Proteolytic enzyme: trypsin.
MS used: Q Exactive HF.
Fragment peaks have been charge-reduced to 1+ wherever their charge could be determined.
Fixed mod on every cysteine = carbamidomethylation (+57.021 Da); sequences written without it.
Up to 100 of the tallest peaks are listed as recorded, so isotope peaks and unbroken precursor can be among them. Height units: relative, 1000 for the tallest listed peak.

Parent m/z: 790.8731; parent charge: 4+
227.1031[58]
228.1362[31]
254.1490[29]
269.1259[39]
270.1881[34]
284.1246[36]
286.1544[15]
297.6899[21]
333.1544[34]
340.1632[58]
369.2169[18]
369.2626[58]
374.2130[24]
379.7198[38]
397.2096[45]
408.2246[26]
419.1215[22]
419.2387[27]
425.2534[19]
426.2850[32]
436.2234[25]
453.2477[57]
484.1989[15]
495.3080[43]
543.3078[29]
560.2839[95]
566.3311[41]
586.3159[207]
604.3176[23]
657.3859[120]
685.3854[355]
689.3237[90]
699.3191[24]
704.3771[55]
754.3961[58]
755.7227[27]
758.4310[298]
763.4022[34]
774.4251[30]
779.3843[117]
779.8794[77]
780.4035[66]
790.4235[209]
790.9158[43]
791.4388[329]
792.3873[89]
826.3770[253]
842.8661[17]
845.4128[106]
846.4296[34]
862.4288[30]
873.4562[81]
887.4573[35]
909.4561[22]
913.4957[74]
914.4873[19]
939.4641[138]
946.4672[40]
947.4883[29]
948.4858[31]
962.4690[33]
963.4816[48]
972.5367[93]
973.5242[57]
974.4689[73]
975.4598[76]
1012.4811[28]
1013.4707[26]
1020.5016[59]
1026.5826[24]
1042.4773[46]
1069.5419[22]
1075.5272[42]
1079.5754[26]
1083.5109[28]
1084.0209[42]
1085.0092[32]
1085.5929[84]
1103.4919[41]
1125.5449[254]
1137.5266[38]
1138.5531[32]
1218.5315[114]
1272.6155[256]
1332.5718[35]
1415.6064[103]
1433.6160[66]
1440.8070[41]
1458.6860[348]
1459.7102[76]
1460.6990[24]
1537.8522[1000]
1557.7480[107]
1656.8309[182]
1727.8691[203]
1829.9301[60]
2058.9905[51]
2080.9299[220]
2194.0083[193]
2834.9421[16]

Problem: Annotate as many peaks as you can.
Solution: 270.1881 (b2) | 286.1544 (y2-NH3) | 369.2626 (b3) | 374.2130 (y3) | 419.1215 (int. CEE) | 426.2850 (b4) | 560.2839 (y5) | 586.3159 (b5) | 657.3859 (a6) | 685.3854 (b6) | 689.3237 (y6) | 779.3843 (y12++) | 779.8794 (y12++ isotope) | 826.3770 (y7) | 845.4128 (b7) | 939.4641 (y8) | 946.4672 (a8) | 963.4816 (y16-NH3++) | 974.4689 (b8) | 1020.5016 (y17-H2O++) | 1085.0092 (y18-H2O++) | 1103.4919 (b9) | 1125.5449 (y9) | 1218.5315 (b10) | 1272.6155 (y10) | 1332.5718 (b11) | 1415.6064 (b12-H2O) | 1433.6160 (b12) | 1458.6860 (y11) | 1557.7480 (y12) | 1656.8309 (y13) | 1727.8691 (y14)

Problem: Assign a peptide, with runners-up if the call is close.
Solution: {"RIVGCVCEEDNTAVVWFWLHEGEAQR": "high, 99%"}

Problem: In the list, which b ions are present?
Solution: b2, b3, b4, b5, b6, b7, b8, b9, b10, b11 and b12.